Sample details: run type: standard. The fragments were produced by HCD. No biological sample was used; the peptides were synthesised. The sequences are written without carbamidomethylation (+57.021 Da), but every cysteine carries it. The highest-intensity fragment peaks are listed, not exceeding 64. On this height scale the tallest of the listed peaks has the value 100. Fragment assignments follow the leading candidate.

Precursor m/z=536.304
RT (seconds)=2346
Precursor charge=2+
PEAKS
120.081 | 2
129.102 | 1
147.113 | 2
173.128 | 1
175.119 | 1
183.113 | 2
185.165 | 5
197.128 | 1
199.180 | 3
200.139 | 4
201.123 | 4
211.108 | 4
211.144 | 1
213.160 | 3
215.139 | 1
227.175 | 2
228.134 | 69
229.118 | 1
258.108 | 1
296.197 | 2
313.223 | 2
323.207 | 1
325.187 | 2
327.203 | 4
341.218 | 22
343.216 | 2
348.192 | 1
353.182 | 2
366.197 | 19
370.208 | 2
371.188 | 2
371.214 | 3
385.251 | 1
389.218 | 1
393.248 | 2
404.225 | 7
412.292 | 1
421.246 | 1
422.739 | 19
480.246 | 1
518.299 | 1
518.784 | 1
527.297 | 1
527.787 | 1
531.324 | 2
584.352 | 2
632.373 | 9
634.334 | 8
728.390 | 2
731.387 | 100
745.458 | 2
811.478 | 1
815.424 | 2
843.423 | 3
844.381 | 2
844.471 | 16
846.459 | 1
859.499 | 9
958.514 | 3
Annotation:
175.119 y1
404.225 y4
634.334 y6
731.387 y7
366.197 y7²⁺
844.471 y8
422.739 y8²⁺
958.514 y9
228.134 b2
341.218 b3
211.108 b2-NH3
323.207 b3-H2O
421.246 b4-NH3
200.139 a2
313.223 a3
527.297 parent-H2O²⁺
527.787 parent-NH3²⁺
197.128 int(PV)
211.144 int(LP)
325.187 int(NLP)
Plausible peptides:
  LNLPVMGATR (confidence 99%)
PTMs: none
Molecular formula: C46H82N14O13S
Theoretical neutral mass: 1070.5906 Da
Bonds covered: 6 of 9
Precursor neutral mass: 1070.593 Da
Order taken from the database: V5-M6, G7-T9